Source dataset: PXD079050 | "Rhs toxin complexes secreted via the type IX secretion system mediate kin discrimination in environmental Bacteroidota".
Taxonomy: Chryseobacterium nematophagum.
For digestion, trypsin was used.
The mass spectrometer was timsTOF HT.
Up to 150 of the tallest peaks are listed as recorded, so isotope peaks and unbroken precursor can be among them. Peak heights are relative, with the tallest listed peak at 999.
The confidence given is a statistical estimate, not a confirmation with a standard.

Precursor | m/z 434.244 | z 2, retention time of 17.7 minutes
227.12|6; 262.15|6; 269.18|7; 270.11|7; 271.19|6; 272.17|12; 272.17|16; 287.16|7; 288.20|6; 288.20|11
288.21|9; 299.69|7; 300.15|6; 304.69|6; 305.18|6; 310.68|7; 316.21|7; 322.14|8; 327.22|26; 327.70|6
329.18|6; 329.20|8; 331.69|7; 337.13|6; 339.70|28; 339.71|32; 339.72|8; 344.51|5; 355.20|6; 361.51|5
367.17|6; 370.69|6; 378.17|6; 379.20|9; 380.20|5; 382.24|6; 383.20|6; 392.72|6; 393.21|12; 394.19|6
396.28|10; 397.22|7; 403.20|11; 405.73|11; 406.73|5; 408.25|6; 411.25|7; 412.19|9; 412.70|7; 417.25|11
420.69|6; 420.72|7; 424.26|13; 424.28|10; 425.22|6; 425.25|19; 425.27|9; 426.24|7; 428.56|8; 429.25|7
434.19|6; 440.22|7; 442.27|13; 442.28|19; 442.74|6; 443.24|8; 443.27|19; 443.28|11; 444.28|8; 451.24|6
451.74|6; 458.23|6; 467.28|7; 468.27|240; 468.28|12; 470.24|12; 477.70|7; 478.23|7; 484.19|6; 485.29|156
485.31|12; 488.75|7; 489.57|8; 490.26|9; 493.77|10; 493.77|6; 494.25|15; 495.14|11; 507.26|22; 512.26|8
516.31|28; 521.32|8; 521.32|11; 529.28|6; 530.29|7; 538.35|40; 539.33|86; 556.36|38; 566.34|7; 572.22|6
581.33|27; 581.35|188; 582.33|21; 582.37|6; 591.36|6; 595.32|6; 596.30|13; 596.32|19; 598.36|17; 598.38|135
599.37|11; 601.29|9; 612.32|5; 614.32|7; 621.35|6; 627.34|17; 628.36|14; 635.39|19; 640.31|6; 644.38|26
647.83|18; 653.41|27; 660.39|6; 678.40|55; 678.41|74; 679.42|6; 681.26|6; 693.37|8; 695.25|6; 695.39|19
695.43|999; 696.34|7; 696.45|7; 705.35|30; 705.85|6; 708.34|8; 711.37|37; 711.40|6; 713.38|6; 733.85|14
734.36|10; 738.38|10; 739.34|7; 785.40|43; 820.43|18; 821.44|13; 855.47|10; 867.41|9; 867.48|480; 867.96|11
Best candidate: GDPIGRPR (99%)
PTMs: none; Elemental formula: C36H62N14O11; Calculated monoisotopic mass: 866.4722 Da; Matched intensity: 61%; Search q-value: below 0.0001; Measured neutral mass: 866.473 Da; Residues the ladder does not order: none
Annotation: 695.43: y6+, 867.48: parent+, 468.27: y4-NH3+, 581.35: y5-NH3+, 485.29: y4+, 598.38: y5+, 678.41: y6-NH3+, 339.71: y6-NH3++, 327.22: int. IGR, 596.32: b6+, 272.17: y2+, 405.73: y7++, 693.37: b7+, 440.22: b5+, 270.11: b3+, 397.22: y7-NH3++, 467.28: y4-H2O+, 411.25: y3-NH3+